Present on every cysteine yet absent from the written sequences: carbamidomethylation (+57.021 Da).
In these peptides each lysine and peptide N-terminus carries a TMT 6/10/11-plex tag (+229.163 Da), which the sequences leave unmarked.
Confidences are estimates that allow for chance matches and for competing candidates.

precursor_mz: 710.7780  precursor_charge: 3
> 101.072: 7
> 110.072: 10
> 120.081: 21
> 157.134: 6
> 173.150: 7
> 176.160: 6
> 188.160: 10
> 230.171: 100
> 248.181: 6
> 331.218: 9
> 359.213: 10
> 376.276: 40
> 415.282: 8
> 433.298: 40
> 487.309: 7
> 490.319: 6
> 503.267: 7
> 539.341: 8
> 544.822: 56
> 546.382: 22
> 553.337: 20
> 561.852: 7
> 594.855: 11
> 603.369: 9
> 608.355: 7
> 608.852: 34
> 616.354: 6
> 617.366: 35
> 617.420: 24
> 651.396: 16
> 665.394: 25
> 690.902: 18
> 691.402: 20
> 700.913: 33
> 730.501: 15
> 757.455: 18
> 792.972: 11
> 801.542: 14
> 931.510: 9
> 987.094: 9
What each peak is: y1 +K = 376.276; y2 +G = 433.298; y3 +I = 546.382; y4 +A = 617.420; y5 +L = 730.501; y6 +A = 801.542; b1 +E = 359.213; b3 +GS = 503.267; b4 +L = 616.354; b5^2+ +K = 487.309; b6^2+ +D = 544.822; b7^2+ +Q = 608.852; b8^2+ +L = 665.394; b9^2+ +A = 700.913; b10^2+ +L = 757.455; b11^2+ +A = 792.972; a1 = 331.218; imm. Q = 101.072; tag ion = 230.171
Best candidate: EGSLKDQLALAIGK (99%)
Modifications: only the fixed ones
Molecular formula: C87[13C]12H171N20[15N]3O27
Calculated monoisotopic mass: 2129.3028 Da
Intensity explained: 66%
Cleavages seen: 12 of 13
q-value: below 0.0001
Protein match: Elongation factor Ts, mitochondrial (Tsfm, Q9CZR8)
Residues: 178-191
Organism: Mus musculus
Precursor neutral mass: 2129.312 Da

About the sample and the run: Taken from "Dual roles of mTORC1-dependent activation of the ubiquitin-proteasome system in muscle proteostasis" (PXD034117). The specimen is from Mus musculus. Conditions of this sample: material: skeletal muscle. Proteolysis: trypsin. The instrument used was Q Exactive HF.